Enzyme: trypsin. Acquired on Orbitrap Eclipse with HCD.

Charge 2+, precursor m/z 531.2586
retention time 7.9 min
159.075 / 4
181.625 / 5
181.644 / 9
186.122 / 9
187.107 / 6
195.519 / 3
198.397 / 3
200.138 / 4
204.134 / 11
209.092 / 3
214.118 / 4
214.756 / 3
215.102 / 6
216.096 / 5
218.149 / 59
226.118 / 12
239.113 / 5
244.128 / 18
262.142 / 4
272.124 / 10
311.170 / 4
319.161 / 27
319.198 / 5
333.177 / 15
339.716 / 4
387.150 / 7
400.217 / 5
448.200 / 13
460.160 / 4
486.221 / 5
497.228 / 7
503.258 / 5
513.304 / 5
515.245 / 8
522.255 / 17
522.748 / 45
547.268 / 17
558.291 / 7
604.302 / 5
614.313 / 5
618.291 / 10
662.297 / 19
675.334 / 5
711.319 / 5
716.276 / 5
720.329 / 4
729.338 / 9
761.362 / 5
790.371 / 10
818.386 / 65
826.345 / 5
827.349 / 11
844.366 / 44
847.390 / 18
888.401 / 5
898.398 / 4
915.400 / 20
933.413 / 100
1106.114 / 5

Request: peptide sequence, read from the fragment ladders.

At charge 2+, a precursor m/z of 531.2586 gives a neutral mass of 1060.503 Da.

y ions, from the C-terminus, starting at water plus a proton (19.018):
y2 218.149: +199.131 = a gap that could be A + K
y3 333.177: +115.028 = D
y4 448.200: +115.023 = D
y5 547.268: +99.068 = V
y6 662.297: +115.029 = D
y7 761.362: +99.065 = V
y8 818.386: +57.024 = G
y9 933.413: +115.027 = maybe D
Gap between the last y ion and the whole peptide (MH+): 128.10 = K

b fragments, read from the N-terminus, starting with one proton (1.007):
b2 244.128: +243.121 = a gap that could be D + K, or G + W, or R + S
b(n) 400.217: +156.089 = a gap that could be R, or G + V
b(n) 515.245: +115.028 = D
b(n) 614.313: +99.068 = V
b(n) 729.338: +115.025 = D
b(n) 844.366: +115.028 = D
b(n) 915.400: +71.034 = A
Final b -> MH+ less water: 128.10 = K

Sequence with mass gaps: K[115.027]GVDVDDAK.

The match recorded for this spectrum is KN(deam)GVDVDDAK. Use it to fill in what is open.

115.027 Da is N(deam), whose residues add up to 115.027.
Its calculated mass is 1060.504 Da, and the precursor gives 1060.503.

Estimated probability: 0.99
Assignments: 187.107 [internal VD-28], 200.138 [y2-18], 215.102 [internal VD], 218.149 [y2], 226.118 [b2-18], 244.128 [b2], 272.124 [internal N(deam)GV], 333.177 [y3], 387.150 [internal N(deam)GVD], 400.217 [b4], 448.200 [y4], 515.245 [b5], 522.255 [precursor-18^2+], 522.748 [precursor-17^2+], 547.268 [y5], 614.313 [b6], 662.297 [y6], 729.338 [b7], 761.362 [y7], 818.386 [y8], 844.366 [b8], 915.400 [b9], 933.413 [y9]